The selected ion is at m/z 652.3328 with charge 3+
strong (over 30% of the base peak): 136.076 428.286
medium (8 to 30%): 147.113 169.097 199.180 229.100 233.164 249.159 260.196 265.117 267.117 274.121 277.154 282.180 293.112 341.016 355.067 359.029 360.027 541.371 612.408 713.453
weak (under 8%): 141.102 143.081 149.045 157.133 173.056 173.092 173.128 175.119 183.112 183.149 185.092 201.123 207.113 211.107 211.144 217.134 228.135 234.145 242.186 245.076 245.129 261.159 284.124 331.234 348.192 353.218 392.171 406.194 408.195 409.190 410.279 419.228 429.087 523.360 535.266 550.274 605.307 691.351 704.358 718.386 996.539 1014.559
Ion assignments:
* 147.11 = y1
* 260.20 = y2
* 331.23 = y3
* 428.29 = y4
* 541.37 = y5
* 612.41 = y6
* 713.45 = y7
* 143.08 = b2
* 274.12 = b3
* 550.27 = b5
* 242.19 = y2-H2O
* 410.28 = y4-H2O
* 996.54 = y10-H2O
* 282.18 = internal-ALP
* 353.22 = internal-ALPA
* 406.19 = internal-LYE
* 408.20 = internal-MYL
* 136.08 = Y immonium
Match: AAMYLYEVGDETALPALK
Confidence in the match: 99%
Mods: none
Formula: C89H139N19O28S
Calculated monoisotopic mass: 1953.9758 Da
Intensity explained: 44%
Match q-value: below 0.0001
Protein match: HEAT repeat family protein (BG04_4288, A0A0B6AZD9)
Protein positions: 316-333
Protein's organism: Priestia megaterium
Neutral mass: 1953.977 Da
Stretches of unproven order: Y4-L5, Y6-E11

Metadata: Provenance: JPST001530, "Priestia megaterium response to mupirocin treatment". Taxonomy: Priestia megaterium NBRC 15308 = ATCC 14581. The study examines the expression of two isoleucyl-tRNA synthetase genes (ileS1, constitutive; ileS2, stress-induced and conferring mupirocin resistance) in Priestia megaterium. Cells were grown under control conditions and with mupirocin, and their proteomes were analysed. Sample conditions: strain: NBRC 15308 (ATCC 14581). The proteins were cleaved with trypsin. The instrument was Q Exactive.